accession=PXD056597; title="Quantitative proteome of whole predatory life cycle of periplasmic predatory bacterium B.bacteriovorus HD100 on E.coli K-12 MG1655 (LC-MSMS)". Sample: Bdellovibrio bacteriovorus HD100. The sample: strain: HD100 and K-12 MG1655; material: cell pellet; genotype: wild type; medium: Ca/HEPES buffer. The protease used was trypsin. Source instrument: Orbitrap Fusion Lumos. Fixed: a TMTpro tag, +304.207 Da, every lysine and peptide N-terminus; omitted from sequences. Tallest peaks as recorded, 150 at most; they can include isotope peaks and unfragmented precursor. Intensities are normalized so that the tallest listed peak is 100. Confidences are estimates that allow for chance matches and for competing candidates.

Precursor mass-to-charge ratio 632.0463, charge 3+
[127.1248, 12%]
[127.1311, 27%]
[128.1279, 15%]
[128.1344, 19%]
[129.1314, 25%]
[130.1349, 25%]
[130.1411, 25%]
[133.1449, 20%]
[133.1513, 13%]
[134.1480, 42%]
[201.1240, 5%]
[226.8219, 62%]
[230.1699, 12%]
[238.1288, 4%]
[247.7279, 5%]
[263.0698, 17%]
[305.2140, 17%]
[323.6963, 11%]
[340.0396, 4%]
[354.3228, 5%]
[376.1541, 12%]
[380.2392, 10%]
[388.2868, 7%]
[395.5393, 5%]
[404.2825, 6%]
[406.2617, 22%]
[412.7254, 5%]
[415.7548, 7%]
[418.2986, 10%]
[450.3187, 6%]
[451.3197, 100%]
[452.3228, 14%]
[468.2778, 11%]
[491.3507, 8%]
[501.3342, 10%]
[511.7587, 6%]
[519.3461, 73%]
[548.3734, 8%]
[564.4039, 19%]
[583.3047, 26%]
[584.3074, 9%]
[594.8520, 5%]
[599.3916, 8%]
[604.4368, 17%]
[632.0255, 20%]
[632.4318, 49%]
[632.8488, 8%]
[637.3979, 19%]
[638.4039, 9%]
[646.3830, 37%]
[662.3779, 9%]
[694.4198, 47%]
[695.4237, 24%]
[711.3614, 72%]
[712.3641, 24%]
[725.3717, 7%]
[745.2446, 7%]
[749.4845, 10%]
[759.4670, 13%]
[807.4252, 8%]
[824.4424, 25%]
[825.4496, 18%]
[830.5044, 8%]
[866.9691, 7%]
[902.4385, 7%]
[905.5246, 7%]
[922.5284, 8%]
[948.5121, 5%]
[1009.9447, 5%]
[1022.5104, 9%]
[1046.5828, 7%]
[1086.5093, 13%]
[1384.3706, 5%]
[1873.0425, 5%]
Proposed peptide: VNQLASEVNALK
Chance of being right: 99%
Runners-up: none
Modified residues: only the fixed ones
Formula: C71[13C]14H146N18[15N]4O25
Precursor error: -0.5 ppm
Share of listed intensity explained: 36%
Cleavages seen: 8 of 11
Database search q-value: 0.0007
Protein's organism: Bdellovibrio bacteriovorus
Fragment annotation: 451.3197: y1; 134.1480: reporter; 646.3830: b3; 127.1311: reporter; 129.1314: reporter; 130.1411: reporter; 130.1349: reporter; 133.1449: reporter; 128.1344: reporter; 564.4039: y2; 305.2140: whole tag; 128.1279: reporter; 452.3228: y1 iso1; 133.1513: reporter; 759.4670: b4; 127.1248: reporter; 749.4845: y4; 830.5044: b5; 1046.5828: b7; 404.2825: b1
Looks chimeric with: YDQLM(ox)DLGWK, charge 3, m/z 631.67; its peaks: 583.3047: b2; 637.3979: y2; 694.4198: y3; 711.3614: b3; 824.4424: b4; 922.5284: y5; 1086.5093: b6